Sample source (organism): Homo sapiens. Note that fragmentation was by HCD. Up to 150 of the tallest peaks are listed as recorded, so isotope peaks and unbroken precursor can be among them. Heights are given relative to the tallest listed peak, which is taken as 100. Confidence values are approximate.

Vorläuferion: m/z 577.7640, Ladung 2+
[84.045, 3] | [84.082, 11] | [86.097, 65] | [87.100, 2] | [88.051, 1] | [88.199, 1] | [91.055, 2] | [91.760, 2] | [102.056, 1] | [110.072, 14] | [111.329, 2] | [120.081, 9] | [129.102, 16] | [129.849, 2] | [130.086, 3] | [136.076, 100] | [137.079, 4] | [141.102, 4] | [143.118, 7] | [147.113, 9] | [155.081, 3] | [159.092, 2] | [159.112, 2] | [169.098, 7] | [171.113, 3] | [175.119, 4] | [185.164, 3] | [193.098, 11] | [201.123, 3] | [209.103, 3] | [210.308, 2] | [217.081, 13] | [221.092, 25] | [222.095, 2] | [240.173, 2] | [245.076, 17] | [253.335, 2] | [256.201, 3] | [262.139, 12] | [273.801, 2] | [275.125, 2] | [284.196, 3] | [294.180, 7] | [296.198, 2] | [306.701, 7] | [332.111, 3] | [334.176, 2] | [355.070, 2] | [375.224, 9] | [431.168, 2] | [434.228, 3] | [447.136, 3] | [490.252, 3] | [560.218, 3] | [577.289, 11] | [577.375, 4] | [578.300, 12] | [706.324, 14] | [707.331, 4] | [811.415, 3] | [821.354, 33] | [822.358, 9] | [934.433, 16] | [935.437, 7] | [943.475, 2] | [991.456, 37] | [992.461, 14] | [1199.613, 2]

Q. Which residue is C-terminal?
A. Lysine, K.

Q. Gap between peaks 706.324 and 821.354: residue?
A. The peaks are 115.030 apart, matching aspartate (D) with residue mass 115.027.

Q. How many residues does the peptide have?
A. 10 residues long.

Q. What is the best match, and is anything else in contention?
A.
1) YGLDESDLDK 99%

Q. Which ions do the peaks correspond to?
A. y1 = 147.113, y2 = 262.139, y3 = 375.224, y4 = 490.252, y6 = 706.324, y7 = 821.354, y8 = 934.433, y9 = 991.456, b2 = 221.092, b3 = 334.176, y1-H2O = 129.102, y1-NH3 = 130.086, a2 = 193.098, int. GL-CO = 143.118, int. GL = 171.113, int. ES = 217.081, int. DE = 245.076, int. DES = 332.111, int. DESD = 447.136, immonium E-H2O = 84.045, immonium K-NH3 = 84.082, immonium L/I = 86.097, immonium E = 102.056, immonium Y = 136.076, immonium L/I 13C = 87.100, immonium Y 13C = 137.079, b2 13C = 222.095, y6 13C = 707.331, y7 13C = 822.358, y8 13C = 935.437, y9 13C = 992.461